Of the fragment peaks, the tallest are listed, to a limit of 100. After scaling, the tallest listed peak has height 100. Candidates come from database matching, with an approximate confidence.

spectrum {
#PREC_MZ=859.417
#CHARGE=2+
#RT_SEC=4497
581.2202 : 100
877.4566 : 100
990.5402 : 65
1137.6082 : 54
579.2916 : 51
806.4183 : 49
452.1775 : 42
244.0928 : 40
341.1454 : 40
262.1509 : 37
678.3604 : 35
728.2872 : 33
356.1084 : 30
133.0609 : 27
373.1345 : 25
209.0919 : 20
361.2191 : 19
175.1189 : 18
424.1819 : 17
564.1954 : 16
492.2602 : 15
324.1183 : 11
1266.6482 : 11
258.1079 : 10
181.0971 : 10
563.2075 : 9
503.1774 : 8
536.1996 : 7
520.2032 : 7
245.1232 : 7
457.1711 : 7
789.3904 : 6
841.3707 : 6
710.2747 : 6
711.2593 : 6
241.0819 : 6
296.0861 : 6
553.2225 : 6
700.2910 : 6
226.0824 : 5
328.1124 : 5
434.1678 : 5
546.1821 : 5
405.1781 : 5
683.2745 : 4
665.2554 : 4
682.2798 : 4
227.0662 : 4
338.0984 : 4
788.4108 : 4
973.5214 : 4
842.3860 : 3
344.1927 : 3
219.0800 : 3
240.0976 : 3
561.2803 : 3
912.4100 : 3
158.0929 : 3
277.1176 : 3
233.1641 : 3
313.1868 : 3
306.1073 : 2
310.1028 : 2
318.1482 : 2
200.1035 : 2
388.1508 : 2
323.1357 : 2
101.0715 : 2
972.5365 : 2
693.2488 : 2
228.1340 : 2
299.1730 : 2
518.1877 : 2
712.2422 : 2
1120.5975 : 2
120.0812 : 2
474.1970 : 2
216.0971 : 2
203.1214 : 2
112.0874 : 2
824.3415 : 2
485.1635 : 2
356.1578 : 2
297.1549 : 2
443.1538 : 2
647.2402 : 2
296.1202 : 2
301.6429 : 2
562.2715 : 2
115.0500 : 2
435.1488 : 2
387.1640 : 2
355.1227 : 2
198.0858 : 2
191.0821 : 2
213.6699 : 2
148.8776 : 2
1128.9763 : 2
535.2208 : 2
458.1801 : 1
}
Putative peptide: QPDQ[Ammonia-loss]EFLAQVSMVSR
Estimated confidence: 60%
Also possible: Q[Ammonia-loss]PDQEFLAQVSMVSR - 15%
Ions assigned (top candidate):
175.1189  y1
262.1509  y2
361.2191  y3
492.2602  y4
579.2916  y5
678.3604  y6
806.4183  y7
877.4566  y8
990.5402  y9
1137.6082  y10
1266.6482  y11
341.1454  b3
452.1775  b4
581.2202  b5
728.2872  b6
841.3707  b7
912.4100  b8
158.0929  y1-NH3
245.1232  y2-NH3
344.1927  y3-NH3
561.2803  y5-H2O
788.4108  y7-H2O
789.3904  y7-NH3
972.5365  y9-H2O
973.5214  y9-NH3
209.0919  b2-NH3
323.1357  b3-H2O
324.1183  b3-NH3
434.1678  b4-H2O
435.1488  b4-NH3
563.2075  b5-H2O
564.1954  b5-NH3
710.2747  b6-H2O
711.2593  b6-NH3
824.3415  b7-NH3
101.0715  a1
424.1819  a4
553.2225  a5
700.2910  a6
200.1035  internal AQ
219.0800  internal SM
227.0662  internal DQ[Ammonia-loss]
228.1340  internal QV
241.0819  internal Q[Ammonia-loss]E
277.1176  internal EF
299.1730  internal AQV
313.1868  internal LAQ
318.1482  internal VSM
338.0984  internal DQ[Ammonia-loss]E-H2O
356.1084  internal DQ[Ammonia-loss]E
388.1508  internal Q[Ammonia-loss]EF
405.1781  internal SMVS
503.1774  internal DQ[Ammonia-loss]EF
112.0874  Imm-R-NH3
120.0812  Imm-F

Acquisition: The biological material was derived from Arabidopsis thaliana. Conditions of this sample: material: immunoprecipitated protein; extract: immunoprecipitation, tryptic digest. Protein digestion was performed with trypsin. Recorded with HCD fragmentation (instrument: Q Exactive HF).